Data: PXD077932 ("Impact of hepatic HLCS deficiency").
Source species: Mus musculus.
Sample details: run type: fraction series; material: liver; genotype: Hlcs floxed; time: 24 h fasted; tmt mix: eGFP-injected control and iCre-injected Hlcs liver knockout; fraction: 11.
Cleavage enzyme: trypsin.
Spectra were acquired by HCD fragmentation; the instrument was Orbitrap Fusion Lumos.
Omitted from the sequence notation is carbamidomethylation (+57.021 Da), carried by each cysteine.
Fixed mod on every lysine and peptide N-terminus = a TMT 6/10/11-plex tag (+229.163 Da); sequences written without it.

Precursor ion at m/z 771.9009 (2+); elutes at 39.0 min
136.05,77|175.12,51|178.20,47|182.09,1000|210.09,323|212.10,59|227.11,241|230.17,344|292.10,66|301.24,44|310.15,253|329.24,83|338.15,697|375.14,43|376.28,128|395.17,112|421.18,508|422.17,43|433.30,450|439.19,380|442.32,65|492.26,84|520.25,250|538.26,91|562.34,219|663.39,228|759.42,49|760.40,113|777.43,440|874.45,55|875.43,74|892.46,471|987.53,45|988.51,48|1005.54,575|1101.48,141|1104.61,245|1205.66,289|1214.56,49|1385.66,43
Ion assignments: 175.12 -> y1+ +R, 1101.48 -> y9+, 1214.56 -> y10+ +L, 329.24 -> b1+ +V, 442.32 -> b2+ +L, 301.24 -> a1+, 230.17 -> whole tag
Shortlist:
  VLPQEAEEENR (confidence 0.90)
Calculated mass: 1541.7888 Da | Error: -1.0 ppm | Intensity explained: 9% | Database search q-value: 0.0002 | Organism: Mus musculus | Measured neutral mass: 1541.787 Da | Stretches of unproven order: P3-N10